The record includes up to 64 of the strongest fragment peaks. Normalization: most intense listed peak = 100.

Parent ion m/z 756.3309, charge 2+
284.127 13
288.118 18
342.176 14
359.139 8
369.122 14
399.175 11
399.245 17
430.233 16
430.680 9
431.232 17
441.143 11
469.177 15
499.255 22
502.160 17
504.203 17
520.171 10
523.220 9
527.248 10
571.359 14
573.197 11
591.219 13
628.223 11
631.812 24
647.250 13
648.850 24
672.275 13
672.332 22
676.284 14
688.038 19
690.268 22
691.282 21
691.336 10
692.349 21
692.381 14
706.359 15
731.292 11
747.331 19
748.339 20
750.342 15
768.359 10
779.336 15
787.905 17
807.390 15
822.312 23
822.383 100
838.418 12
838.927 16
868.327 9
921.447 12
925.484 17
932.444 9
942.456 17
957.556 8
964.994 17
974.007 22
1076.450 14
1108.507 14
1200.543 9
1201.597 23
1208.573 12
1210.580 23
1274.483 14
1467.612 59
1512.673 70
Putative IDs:
1. N[+0.9840]GMTDAVMFNPEGK [very likely, 90%]
PTMs: deamidation on N1; Molecular formula: C63H98N16O23S2; Error: +2.7 ppm; Matched intensity: 26%; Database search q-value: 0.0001; Measured neutral mass: 1510.647 Da; Stretches of unproven order: N1-M3, T4-D5, F9-N10, P11-K14
What each peak is: 284.13 is internal-PEG; 288.12 is internal-TDA; 430.23 is y4; 502.16 is b5-H2O; 520.17 is b5; 527.25 is y5-NH3; 573.20 is b6-H2O; 591.22 is b6; 672.28 is b7-H2O; 690.27 is b7; 691.34 is y6; 747.33 is parent-H2O++; 822.38 is y7; 921.45 is y8; 1208.57 is y11

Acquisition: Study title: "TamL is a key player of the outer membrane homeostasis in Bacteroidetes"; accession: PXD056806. The sample originates from Flavobacterium johnsoniae. Experimental condition: medium: CYE medium. Proteins were proteolysed with trypsin. Instrument for these spectra: timsTOF Pro.